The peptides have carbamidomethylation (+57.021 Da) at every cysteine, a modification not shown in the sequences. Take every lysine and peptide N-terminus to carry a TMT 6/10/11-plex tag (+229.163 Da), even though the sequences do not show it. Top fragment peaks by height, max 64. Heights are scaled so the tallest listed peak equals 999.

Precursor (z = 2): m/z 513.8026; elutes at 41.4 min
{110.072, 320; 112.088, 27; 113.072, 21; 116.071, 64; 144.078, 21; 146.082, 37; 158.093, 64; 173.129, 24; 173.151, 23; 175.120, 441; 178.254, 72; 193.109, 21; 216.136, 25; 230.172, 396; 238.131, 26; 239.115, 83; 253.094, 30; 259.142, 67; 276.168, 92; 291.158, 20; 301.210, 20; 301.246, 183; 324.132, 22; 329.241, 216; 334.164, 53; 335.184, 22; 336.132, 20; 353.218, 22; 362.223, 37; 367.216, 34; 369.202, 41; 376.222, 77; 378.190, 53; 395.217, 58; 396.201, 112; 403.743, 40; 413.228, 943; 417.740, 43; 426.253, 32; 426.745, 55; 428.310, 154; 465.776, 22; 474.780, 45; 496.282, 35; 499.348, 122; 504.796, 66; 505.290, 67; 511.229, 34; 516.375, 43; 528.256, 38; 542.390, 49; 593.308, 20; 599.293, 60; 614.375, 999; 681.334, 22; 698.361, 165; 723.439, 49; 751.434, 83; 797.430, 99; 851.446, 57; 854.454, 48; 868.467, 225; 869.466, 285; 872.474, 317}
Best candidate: VVADHTR - 0.99
Elemental formula: C41[13C]4H76N13[15N]O13
Monoisotopic mass: 1025.5821 Da
Precursor mass error: +8.3 ppm
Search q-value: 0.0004
From protein: Alanine--tRNA ligase (alaS, Q24UT2)
Species: Desulfitobacterium hafniense
Precursor neutral mass: 1025.591 Da
Peak annotations:
110.072 → immonium H
112.088 → immonium R-NH3
158.093 → y1-NH3
175.120 → y1
230.172 → whole tag
239.115 → internal HT
253.094 → internal DH
259.142 → y2-NH3
276.168 → y2
301.246 → a1
324.132 → internal ADH
329.241 → b1
367.216 → b5-H2O 2+
376.222 → b5 2+
395.217 → y3-H2O
396.201 → y3-NH3
413.228 → y3
417.740 → b6-H2O 2+
426.745 → b6 2+
428.310 → b2
499.348 → b3
504.796 → precursor-H2O 2+
505.290 → precursor-NH3 2+
511.229 → y4-NH3
528.256 → y4
599.293 → y5
614.375 → b4
681.334 → y6-NH3
698.361 → y6
723.439 → a5
751.434 → b5

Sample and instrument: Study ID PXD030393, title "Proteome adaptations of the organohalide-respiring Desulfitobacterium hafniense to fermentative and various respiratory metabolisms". Sampled organism(s): Desulfitobacterium hafniense DCB-2. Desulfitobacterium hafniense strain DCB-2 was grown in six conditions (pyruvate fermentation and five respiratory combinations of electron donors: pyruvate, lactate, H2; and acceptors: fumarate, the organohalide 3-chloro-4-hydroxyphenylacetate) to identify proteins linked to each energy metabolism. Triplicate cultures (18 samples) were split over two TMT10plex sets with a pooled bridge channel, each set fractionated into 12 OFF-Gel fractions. The sample: strain: DCB-2; material: cells; extract: OFF-Gel peptide fraction; fraction: 09. Enzyme used for proteolysis: trypsin. Spectra from Orbitrap Fusion Lumos, fragmentation method HCD.